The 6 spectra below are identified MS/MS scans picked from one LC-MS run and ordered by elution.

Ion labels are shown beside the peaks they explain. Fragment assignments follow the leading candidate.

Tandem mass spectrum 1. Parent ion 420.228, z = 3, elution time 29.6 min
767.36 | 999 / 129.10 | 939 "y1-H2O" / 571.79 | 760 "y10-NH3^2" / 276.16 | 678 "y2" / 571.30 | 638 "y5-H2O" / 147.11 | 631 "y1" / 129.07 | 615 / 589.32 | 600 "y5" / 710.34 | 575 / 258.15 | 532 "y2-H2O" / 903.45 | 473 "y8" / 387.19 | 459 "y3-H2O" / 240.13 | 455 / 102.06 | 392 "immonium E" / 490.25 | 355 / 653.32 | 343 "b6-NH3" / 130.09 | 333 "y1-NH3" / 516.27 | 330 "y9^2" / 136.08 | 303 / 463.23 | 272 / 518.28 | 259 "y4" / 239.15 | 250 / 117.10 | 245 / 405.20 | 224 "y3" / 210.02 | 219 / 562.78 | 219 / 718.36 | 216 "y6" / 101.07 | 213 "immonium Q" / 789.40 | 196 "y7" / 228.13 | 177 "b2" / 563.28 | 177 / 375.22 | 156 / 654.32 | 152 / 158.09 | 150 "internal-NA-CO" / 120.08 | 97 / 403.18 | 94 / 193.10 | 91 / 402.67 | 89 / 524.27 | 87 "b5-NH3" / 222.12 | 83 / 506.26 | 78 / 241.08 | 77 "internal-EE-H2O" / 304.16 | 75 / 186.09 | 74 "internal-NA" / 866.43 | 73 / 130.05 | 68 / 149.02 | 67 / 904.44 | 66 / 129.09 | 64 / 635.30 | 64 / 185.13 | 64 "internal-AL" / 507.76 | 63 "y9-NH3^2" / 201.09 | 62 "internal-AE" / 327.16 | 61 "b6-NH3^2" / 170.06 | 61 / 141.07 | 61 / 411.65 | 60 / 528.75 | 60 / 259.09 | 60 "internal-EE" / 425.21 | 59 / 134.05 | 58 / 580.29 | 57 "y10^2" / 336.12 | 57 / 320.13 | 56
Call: VQKNAEALEEK, near certain
Bond coverage: 10 of 10
Order not shown by the fragments: none

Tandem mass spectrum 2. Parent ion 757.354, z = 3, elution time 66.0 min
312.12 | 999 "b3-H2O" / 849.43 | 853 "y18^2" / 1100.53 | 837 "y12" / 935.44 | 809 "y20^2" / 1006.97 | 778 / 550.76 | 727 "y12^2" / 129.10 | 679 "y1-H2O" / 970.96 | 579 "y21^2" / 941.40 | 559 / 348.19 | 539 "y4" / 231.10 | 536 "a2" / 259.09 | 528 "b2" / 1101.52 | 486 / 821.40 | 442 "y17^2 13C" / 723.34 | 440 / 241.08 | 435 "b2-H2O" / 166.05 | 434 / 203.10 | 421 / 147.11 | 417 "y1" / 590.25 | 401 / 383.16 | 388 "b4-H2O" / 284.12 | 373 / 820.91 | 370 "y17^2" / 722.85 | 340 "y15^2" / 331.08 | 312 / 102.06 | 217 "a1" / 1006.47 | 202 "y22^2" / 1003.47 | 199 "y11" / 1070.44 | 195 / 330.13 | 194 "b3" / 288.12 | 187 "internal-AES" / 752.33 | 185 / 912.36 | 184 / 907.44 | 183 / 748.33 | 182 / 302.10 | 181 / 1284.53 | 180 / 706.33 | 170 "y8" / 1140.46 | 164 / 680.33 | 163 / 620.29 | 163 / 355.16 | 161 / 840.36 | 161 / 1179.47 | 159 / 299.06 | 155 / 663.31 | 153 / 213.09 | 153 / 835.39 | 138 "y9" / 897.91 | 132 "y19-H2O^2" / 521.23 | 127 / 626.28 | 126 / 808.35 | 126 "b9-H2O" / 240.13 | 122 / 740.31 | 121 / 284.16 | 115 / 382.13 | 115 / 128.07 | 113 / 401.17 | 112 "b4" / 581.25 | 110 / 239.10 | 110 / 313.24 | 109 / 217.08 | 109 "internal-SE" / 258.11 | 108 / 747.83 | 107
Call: EEAAGDGPVSEKPPAESVGN(deam)GGSK, near certain
Bond coverage: 12 of 23
Order not shown by the fragments: G5-D6, P8-V9, S10-K12, P14-A15, S17-N20, G21-S23

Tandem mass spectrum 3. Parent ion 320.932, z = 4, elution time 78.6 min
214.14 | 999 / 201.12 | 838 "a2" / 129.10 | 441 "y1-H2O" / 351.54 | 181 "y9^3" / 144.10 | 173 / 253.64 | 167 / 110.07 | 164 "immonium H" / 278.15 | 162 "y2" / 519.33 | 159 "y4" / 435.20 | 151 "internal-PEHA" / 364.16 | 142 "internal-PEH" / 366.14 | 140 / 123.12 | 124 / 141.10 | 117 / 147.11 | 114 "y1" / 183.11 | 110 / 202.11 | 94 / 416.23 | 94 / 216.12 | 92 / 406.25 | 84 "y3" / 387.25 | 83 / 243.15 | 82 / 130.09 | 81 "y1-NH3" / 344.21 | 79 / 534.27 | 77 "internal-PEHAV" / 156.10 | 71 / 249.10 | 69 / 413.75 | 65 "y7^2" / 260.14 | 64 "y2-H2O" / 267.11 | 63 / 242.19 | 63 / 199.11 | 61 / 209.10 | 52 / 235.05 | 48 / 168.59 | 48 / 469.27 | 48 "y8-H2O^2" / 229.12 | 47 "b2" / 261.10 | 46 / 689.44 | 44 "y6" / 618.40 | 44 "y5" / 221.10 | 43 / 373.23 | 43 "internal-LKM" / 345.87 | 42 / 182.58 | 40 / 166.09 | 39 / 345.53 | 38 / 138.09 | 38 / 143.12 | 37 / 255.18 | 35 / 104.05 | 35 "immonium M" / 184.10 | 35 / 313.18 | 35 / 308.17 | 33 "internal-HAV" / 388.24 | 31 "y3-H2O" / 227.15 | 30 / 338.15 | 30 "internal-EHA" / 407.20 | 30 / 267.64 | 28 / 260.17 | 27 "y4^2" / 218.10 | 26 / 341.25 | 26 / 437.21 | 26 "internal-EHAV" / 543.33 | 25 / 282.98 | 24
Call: DLPEHAVLKMK, near certain
Bond coverage: 8 of 10
Order not shown by the fragments: D1-L2, P3-E4

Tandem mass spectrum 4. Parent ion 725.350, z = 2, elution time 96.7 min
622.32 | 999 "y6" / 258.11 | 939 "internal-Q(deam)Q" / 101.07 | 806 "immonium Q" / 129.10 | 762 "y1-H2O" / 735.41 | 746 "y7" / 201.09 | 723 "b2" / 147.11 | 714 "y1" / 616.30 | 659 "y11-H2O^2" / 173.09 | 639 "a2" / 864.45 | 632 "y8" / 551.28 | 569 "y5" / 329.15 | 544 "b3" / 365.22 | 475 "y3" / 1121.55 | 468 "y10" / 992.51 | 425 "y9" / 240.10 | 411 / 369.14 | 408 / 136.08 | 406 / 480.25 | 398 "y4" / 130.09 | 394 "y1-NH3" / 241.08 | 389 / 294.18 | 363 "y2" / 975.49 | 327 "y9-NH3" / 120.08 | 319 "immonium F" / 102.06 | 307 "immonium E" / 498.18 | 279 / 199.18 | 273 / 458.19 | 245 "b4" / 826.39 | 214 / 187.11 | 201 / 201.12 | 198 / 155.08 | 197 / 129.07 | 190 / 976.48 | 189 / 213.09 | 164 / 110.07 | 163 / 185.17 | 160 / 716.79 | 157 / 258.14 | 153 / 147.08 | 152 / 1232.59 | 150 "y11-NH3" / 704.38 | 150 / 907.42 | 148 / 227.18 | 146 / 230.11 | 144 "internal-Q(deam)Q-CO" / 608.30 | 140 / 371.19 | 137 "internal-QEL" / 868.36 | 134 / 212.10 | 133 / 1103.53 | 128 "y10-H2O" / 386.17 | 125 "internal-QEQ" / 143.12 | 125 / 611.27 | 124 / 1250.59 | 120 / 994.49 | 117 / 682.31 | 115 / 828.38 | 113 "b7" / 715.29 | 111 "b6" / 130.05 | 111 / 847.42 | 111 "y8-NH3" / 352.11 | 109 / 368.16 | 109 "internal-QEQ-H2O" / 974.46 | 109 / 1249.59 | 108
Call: AQ(deam)QEQELAADAFK, near certain
Bond coverage: 11 of 12
Order not shown by the fragments: A1-Q2

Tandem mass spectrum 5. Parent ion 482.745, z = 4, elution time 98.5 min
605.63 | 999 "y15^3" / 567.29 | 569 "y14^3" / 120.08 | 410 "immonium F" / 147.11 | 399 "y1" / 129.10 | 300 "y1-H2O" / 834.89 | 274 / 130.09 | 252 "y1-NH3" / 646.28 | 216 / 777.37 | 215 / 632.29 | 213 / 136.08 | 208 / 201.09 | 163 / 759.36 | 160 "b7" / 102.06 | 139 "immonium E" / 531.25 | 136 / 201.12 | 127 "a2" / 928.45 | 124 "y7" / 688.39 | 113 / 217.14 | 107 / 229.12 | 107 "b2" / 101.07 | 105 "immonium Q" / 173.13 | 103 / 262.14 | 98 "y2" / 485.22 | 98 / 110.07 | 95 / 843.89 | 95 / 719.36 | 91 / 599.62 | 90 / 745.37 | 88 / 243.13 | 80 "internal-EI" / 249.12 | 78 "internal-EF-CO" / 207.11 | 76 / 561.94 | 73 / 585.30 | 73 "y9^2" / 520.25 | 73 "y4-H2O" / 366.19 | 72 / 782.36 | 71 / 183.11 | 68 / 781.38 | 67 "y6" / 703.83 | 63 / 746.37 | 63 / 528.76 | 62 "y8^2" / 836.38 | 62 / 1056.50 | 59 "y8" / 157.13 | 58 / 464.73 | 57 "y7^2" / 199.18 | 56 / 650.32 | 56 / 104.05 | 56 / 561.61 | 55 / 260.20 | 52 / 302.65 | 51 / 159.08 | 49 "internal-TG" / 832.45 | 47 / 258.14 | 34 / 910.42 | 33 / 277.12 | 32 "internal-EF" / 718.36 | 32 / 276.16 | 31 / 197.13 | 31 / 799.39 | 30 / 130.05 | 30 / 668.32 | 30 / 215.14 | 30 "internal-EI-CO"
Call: IDSRTGEIQFSREFDK, near certain
Bond coverage: 8 of 15
Order not shown by the fragments: S3-E7, S11-F14

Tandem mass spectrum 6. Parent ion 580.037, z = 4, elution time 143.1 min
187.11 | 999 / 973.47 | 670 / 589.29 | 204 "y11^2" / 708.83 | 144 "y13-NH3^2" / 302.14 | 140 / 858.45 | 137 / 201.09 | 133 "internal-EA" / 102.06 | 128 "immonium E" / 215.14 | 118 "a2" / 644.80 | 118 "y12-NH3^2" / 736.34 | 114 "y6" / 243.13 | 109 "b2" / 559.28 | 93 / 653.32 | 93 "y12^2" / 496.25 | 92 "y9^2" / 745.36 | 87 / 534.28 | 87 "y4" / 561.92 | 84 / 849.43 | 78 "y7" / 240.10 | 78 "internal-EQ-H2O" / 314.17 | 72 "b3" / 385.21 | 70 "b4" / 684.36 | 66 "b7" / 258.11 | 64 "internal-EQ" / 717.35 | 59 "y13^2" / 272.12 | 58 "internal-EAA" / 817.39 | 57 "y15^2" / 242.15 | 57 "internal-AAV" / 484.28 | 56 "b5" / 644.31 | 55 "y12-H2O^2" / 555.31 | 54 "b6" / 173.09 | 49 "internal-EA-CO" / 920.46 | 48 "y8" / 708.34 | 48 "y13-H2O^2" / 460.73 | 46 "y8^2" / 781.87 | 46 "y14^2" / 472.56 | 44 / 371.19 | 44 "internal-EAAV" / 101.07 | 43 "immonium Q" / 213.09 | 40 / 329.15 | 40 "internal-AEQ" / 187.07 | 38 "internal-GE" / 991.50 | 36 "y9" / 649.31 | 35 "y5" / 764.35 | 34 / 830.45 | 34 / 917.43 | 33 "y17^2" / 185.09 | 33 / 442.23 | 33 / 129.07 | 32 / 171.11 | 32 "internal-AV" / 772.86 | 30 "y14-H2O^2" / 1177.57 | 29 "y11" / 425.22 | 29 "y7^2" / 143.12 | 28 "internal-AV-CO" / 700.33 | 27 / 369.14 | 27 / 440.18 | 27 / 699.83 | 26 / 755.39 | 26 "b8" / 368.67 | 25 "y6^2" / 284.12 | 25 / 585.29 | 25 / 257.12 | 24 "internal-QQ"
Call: LEAAVAEAEQQGEAALSDARC(cam)K, near certain
Bond coverage: 16 of 21
Order not shown by the fragments: L1-E2, G12-E13, A19-K22

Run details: This sample is of Homo sapiens origin. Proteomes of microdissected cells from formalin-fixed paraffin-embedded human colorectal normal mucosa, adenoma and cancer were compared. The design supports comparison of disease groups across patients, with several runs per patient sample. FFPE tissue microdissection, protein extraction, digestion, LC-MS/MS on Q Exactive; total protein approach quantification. The sample: material: colorectal tissue, microdissected cells (FFPE); clinical group: cancer. The peptides come from proteins digested with trypsin. Fragmentation = HCD.